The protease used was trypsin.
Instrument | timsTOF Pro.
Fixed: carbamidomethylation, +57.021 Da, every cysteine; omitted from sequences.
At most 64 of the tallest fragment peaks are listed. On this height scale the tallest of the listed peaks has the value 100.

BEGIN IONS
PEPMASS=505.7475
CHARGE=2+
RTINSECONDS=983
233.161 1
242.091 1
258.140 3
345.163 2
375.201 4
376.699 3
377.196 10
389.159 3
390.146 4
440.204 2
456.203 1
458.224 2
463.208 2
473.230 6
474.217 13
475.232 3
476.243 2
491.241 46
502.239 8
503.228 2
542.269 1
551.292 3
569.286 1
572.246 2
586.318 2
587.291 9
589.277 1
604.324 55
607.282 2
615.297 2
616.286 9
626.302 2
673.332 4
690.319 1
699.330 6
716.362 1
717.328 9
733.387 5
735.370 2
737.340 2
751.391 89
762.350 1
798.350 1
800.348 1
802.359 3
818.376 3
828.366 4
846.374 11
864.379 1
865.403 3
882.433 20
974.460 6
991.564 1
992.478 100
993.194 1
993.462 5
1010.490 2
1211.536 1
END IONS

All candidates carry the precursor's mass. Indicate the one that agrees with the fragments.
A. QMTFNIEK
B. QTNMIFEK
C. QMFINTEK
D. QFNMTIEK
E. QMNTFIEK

C (QMFINTEK).

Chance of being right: 0.99
Ions assigned:
b2-H2O: 242.091
y2-H2O: 258.140
internal FIN: 375.201
y3: 377.196
b3-H2O: 389.159
b3-NH3: 390.146
y4-H2O: 473.230
y4-NH3: 474.217
internal FINT: 476.243
y4: 491.241
b4-H2O: 502.239
b4-NH3: 503.228
y5-H2O: 586.318
y5-NH3: 587.291
y5: 604.324
b5-H2O: 616.286
b6-H2O: 717.328
y6-H2O: 733.387
y6: 751.391
b7-H2O: 846.374
b7: 864.379
y7-NH3: 865.403
y7: 882.433
precursor: 1010.490